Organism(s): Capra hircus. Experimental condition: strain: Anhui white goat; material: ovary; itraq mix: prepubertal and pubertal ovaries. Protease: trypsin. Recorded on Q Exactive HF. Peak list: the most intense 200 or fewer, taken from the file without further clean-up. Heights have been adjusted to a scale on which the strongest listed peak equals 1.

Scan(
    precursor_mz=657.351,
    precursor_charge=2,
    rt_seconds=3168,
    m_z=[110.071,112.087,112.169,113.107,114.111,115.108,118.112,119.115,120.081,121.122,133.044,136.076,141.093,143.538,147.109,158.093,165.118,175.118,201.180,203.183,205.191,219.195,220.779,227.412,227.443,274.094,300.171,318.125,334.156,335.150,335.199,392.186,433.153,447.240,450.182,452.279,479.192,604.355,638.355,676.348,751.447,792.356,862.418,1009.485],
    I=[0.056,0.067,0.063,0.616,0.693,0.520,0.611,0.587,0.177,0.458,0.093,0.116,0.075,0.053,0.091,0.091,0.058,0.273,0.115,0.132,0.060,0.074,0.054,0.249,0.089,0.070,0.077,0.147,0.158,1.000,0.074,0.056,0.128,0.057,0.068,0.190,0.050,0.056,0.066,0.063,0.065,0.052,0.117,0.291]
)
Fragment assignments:
- 112.087: R-NH3 immonium
- 113.107: tag reporter
- 114.111: tag reporter
- 115.108: tag reporter
- 118.112: tag reporter
- 119.115: tag reporter
- 121.122: tag reporter
- 133.044: C(cam) immonium
- 158.093: y1-NH3
- 175.118: y1
- 300.171: internal-WL
- 318.125: y2-NH3
- 335.150: y2
- 433.153: y3-NH3
- 450.182: y3
- 452.279: b1
- 638.355: b2
- 676.348: y5
- 751.447: b3
- 862.418: y6
Candidate: (+304.21)-FWLIDC(+57.02)R
Match confidence: 0.98
Also possible: none close
Mods: an iTRAQ 8-plex tag on the N-terminus and carbamidomethylation on C6
Molecular formula: C54[13C]7H92N15[15N]O14S
Calculated monoisotopic mass: 1312.6905 Da
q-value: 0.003
Precursor neutral mass: 1312.687 Da